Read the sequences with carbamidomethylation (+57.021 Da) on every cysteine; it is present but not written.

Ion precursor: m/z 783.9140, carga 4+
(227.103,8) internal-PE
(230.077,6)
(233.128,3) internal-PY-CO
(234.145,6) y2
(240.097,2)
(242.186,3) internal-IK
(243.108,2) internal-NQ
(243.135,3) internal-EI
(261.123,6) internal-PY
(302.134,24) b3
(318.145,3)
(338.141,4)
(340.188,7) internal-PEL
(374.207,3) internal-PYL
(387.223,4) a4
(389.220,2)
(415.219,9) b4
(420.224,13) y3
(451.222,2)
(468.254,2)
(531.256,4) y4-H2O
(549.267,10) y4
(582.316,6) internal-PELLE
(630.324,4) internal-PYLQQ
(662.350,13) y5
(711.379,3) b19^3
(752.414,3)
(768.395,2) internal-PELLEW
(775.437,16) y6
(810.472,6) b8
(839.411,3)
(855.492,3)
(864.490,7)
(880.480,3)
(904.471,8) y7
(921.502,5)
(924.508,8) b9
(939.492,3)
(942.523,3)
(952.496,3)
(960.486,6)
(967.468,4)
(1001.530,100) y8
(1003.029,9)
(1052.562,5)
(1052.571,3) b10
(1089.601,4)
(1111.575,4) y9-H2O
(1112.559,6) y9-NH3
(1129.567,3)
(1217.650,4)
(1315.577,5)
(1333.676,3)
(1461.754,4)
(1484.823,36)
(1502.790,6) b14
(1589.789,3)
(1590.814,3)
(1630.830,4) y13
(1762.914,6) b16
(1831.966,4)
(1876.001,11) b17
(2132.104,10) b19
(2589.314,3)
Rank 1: TAEIKPAVNQIEAHPYLQQPELLEWSK - firm
Modifications: none
Chemical formula: C143H222N36O43
Precursor error: -0.7 ppm
Intensity explained: 68%
Cleavages seen: 15 of 26
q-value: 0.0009
Protein match: NADP-dependent oxidoreductase domain-containing protein (BJF96_g7378, A0A2J8D0Q7)
Residues: 174-200
Precursor neutral mass: 3131.627 Da
Order not shown by the fragments: T1-E3, K5-V8, I11-H14, P15-Y16, S26-K27

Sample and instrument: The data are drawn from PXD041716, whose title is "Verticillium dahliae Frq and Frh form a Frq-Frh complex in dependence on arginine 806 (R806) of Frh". The sample under study is from Verticillium dahliae JR2. Sample conditions: strain: JR2; material: mycelium; medium: simulated xylem medium; time: 2 days; extract: GFP pull-down eluate. Protease used: trypsin. MS used: Q Exactive HF. Multiply charged fragments may be listed at their singly charged m/z, since the data were charge-deconvoluted.